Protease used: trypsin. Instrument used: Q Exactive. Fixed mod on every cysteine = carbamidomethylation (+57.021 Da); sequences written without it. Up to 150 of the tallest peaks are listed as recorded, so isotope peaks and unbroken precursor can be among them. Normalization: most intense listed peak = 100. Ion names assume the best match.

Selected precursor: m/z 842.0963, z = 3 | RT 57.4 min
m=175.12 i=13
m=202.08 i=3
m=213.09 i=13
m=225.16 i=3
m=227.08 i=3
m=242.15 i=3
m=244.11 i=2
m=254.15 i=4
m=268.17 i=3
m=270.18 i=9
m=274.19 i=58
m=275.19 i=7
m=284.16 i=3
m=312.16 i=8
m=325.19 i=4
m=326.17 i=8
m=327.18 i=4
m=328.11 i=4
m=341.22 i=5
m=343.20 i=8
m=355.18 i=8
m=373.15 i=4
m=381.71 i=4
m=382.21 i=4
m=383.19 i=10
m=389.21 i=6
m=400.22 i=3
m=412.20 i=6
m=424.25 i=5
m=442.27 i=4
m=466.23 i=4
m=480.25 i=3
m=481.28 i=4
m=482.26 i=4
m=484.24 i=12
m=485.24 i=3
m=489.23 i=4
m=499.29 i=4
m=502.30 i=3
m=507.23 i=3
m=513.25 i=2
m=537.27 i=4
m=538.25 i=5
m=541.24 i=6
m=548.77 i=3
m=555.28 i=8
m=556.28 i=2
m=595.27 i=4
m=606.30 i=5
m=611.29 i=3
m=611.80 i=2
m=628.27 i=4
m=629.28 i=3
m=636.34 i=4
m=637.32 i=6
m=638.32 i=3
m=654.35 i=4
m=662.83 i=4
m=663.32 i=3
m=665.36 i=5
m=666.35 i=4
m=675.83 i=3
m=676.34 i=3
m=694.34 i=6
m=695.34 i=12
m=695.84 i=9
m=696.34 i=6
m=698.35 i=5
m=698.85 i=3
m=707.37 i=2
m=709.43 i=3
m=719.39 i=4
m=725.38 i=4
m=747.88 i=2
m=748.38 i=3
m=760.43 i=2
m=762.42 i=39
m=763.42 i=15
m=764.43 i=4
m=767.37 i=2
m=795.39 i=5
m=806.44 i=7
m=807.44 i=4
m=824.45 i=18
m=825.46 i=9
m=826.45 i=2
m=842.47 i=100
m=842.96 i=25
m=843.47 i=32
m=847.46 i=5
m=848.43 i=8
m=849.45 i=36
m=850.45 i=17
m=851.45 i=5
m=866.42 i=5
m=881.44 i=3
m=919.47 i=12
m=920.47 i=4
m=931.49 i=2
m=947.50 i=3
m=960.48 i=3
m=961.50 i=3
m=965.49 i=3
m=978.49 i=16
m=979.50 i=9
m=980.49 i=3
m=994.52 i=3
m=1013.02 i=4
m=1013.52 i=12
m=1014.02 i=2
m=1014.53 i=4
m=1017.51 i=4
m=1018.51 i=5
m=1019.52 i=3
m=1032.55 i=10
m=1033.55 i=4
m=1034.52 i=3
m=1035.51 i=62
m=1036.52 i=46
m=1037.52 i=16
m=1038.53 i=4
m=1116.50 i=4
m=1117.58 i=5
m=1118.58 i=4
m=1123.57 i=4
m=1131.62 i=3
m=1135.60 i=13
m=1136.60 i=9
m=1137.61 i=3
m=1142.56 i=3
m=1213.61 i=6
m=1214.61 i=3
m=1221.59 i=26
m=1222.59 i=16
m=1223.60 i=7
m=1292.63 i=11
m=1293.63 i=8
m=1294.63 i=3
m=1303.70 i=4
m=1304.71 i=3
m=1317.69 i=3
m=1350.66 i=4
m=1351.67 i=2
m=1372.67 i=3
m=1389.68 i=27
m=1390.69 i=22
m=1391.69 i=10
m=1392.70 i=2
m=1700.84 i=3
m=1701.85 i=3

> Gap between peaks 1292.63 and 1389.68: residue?
The residue mass of proline (P) is 97.05, which matches the gap of 97.05.

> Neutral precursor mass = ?
M = (m/z − 1.00728) × 3 = 2523.267 Da.

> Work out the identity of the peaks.
175.12 is y1, 274.19 is y2, 389.21 is y3, 502.30 is y4, 665.36 is y5, 762.42 is y6, 381.71 is y6(2+), 849.45 is y7, 978.49 is y8, 1035.51 is y9, 1221.59 is y10, 1292.63 is y11, 1389.68 is y12, 695.34 is y12(2+), 1700.84 is y15, 270.18 is b3, 341.22 is b4, 442.27 is b5, 499.29 is b6, 709.43 is b8, 824.45 is b9, 1135.60 is b12, 1303.70 is b14, 960.48 is y8-H2O, 1017.51 is y9-H2O, 424.25 is b5-H2O, 481.28 is b6-H2O, 806.44 is b9-H2O, 1117.58 is b12-H2O, 213.09 is internal DP, 242.15 is internal AVA, 244.11 is internal WG, 268.17 is internal GPL, 312.16 is internal PDV, 326.17 is internal PLD, 328.11 is internal DPD, 355.18 is internal PAW, 373.15 is internal WGE, 383.19 is internal GPLD, 412.20 is internal PAWG, 480.25 is internal PDVPA, 489.23 is internal PYLD, 538.25 is internal PLDPD, 541.24 is internal PAWGE, 628.27 is internal PAWGES, 637.32 is internal PLDPDV, 275.19 is y2 iso1, 629.28 is internal PAWGES iso1, 638.32 is internal PLDPDV iso1, 695.84 is y12(2+) iso1, 696.34 is y12(2+) iso2, 763.42 is y6 iso1, 764.43 is y6 iso2, 807.44 is b9-H2O iso1, 825.46 is b9 iso1, 850.45 is y7 iso1, 851.45 is y7 iso2, 979.50 is y8 iso1, 1036.52 is y9 iso1, 1037.52 is y9 iso2, 1038.53 is y9 iso3, 1118.58 is b12-H2O iso1, 1136.60 is b12 iso1, 1137.61 is b12 iso2, 1222.59 is y10 iso1, 1223.60 is y10 iso2, 1293.63 is y11 iso1, 1294.63 is y11 iso2, 1304.71 is b14 iso1, 1390.69 is y12 iso1, 1391.69 is y12 iso2, 1392.70 is y12 iso3, 1701.85 is y15 iso1

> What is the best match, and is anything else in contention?
VAVATGPLDPDVPAWGESPYLDVR
Estimated probability: 99%

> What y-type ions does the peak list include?
y1, y2, y3, y4, y5, y6, y7, y8, y9, y10, y11, y12 and y15.

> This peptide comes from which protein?
Small RNA 2'-O-methyltransferase (FRAAL0279, Q0RTY9), residues 154 to 177.